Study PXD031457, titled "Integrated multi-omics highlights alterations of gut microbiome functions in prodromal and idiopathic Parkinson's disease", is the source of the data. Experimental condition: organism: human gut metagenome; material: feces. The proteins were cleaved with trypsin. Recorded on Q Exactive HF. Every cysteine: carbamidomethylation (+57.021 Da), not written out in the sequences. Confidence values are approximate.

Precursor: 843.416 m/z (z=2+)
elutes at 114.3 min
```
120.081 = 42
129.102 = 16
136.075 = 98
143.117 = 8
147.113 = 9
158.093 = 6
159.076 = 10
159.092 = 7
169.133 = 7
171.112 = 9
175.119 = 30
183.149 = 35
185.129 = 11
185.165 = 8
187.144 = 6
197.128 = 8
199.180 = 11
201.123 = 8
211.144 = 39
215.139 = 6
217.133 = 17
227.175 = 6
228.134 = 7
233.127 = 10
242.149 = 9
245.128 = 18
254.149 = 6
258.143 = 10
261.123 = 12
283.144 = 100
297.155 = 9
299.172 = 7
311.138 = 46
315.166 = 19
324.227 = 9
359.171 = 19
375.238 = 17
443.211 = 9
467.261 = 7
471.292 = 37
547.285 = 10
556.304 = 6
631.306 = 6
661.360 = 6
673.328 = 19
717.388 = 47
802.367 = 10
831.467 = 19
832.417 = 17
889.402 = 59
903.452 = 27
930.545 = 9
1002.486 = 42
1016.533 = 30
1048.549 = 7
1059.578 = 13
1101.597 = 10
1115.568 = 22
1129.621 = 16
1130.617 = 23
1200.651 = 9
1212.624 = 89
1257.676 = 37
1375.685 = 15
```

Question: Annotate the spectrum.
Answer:
y(1) +R 175.119
y(5) 673.328
y(6) +E 802.367
y(7) +S 889.402
y(8) +I 1002.486
y(9) +L 1115.568
y(10) +P 1212.624
y(11) +Y 1375.685
b(2) +YF 311.138
y(1)-17 158.093
a(2) 283.144
int. PL-28 183.149
int. LI-28 199.180
int. IS 201.123
int. PL 211.144
int. LI 227.175
int. YP-28 233.127
int. YP 261.123
int. PLI 324.227
immonium F 120.081
immonium Y 136.075

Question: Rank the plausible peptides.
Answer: YFYPLISEFSTYR (0.99)

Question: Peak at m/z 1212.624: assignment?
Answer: What appears at m/z 1212.624 is y(10), namely the last 10 residues (PLISEFSTYR), charge 1+.